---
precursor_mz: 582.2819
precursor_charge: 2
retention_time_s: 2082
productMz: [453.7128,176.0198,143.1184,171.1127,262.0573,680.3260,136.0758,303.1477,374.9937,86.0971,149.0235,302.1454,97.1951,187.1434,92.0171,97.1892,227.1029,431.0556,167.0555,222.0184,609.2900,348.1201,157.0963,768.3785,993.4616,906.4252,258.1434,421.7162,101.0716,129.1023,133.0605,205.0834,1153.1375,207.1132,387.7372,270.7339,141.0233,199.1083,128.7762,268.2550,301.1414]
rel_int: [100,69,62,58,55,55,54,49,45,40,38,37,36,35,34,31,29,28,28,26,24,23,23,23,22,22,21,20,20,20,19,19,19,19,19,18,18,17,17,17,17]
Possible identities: {"AVSPEASDM(ox)LK": "low, 60%"}
Precursor neutral mass: 1162.549 Da
Fragment assignments:
* 453.7128 = y8 2+
* 143.1184 = a2
* 171.1127 = b2
* 680.3260 = y6
* 86.0971 = immonium L/I
* 609.2900 = y5
* 993.4616 = y9
* 906.4252 = y8
* 258.1434 = b3
* 421.7162 = y8-CH4SO 2+
* 129.1023 = y1-H2O

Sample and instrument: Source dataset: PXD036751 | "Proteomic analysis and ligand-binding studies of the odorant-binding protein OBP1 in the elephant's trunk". The sample was taken from Loxodonta africana. Protease: trypsin. Run on Q Exactive Plus, fragmented with HCD.